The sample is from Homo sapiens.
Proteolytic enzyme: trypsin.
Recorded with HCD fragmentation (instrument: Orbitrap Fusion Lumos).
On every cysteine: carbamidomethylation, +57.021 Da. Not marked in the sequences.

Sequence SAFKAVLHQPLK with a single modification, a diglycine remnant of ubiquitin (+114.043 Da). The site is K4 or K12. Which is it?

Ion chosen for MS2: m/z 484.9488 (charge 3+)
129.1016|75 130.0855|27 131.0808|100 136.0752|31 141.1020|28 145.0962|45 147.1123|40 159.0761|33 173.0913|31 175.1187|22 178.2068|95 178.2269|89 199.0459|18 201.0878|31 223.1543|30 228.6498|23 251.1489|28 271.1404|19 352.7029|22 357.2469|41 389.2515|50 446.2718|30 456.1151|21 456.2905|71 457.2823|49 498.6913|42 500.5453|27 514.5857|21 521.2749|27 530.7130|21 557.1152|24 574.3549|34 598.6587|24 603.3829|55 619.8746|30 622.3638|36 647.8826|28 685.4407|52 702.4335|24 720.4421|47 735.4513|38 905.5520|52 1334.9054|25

SAFK(+114.04)AVLHQPLK, with K4 as the site. The fragment evidence, y1 at 147.1123, y3 at 357.2469 and y8 at 905.5520, agrees with K4 but not with K12.

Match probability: 0.99
Peak annotations: 129.1016: y1-H2O, 130.0855: y1-NH3, 131.0808: a2, 147.1123: y1, 159.0761: b2, 357.2469: y3, 574.3549: y9++, 622.3638: y5, 647.8826: y10++, 735.4513: y6, 905.5520: y8